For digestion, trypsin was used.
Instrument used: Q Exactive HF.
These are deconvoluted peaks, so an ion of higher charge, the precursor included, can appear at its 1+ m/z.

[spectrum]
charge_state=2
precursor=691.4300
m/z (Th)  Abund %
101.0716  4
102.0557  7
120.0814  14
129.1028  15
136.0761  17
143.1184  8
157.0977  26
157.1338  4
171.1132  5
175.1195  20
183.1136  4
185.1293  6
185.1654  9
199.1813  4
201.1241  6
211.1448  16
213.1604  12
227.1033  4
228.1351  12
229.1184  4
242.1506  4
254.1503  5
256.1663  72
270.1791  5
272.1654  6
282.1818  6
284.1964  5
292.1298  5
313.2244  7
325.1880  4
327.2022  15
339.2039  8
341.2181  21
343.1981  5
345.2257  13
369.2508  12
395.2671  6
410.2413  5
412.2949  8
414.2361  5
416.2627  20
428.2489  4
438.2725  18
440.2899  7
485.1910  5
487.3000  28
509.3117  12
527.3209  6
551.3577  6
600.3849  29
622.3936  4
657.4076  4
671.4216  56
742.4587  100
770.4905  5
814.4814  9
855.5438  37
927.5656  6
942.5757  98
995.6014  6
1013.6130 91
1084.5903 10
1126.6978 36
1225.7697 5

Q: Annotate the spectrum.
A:
mz,ion
175.1195,y1
345.2257,y3
416.2627,y4
487.3000,y5
600.3849,y6
671.4216,y7
742.4587,y8
855.5438,y9
942.5757,y10
1013.6130,y11
1126.6978,y12
1225.7697,y13
157.0977,b2
256.1663,b3
369.2508,b4
440.2899,b5
527.3209,b6
995.6014,y11-H2O
509.3117,b6-H2O
622.3936,b7-H2O
129.1028,a2
412.2949,a5
143.1184,int GL-CO
157.1338,int LA-CO
171.1132,int GL
183.1136,int SL-H2O
185.1293,int LA
185.1654,int VL-CO
201.1241,int SL
213.1604,int VL
242.1506,int AGL
284.1964,int VLA
327.2022,int AALA
343.1981,int ASLA

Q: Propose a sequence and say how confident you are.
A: GVVLASLAALAAGLR
Estimated probability: 99%